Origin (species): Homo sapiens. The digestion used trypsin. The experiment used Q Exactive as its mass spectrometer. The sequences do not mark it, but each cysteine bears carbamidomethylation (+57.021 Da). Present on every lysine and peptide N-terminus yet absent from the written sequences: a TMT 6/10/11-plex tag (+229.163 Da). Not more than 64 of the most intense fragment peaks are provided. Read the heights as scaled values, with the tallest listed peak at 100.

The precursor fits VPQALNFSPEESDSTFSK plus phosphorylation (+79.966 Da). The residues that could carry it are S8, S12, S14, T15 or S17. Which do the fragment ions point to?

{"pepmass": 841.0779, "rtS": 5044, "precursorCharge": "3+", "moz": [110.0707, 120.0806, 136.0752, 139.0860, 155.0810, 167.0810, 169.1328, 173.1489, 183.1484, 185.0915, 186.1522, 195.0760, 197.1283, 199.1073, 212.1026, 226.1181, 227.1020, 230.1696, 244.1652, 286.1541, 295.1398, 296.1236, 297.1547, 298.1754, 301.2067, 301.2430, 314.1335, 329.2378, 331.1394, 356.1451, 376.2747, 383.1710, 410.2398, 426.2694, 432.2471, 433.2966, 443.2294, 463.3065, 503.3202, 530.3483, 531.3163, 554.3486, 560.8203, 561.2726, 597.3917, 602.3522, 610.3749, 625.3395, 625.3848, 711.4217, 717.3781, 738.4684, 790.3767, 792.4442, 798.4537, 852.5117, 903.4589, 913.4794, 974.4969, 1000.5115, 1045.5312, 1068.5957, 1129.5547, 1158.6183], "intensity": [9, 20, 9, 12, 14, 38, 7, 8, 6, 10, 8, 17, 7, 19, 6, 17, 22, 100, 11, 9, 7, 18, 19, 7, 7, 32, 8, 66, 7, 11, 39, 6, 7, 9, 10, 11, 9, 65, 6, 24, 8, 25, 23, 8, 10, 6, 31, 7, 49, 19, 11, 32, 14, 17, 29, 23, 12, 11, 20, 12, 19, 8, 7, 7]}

Assigned site S8: VPQALNFS(+79.97)PEESDSTFSK. Putting the modification on S8 matches y7 at 1000.5115 and y8 at 1129.5547; putting it on S12 does not. For y5 at 798.4537, y6 at 913.4794 and y7 at 1000.5115, S8 gives a match and placement on S14 gives none. Ion evidence (y4 at 711.4217, y5 at 798.4537 and y7 at 1000.5115) fits S8, not T15.

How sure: near certain
Assigned peaks: 120.0806 imm. F; 199.1073 PE-CO internal; 226.1181 PQ internal; 227.1020 PE internal; 230.1696 cleaved tag; 297.1547 PQA internal; 301.2430 a1; 329.2378 b1; 356.1451 PEE internal; 376.2747 y1; 410.2398 PQAL internal; 463.3065 y2; 554.3486 b3; 597.3917 a4; 610.3749 y3; 625.3848 b4; 711.4217 y4; 738.4684 b5; 798.4537 y5; 852.5117 b6; 913.4794 y6; 1000.5115 y7; 1068.5957 b8-H3PO4; 1129.5547 y8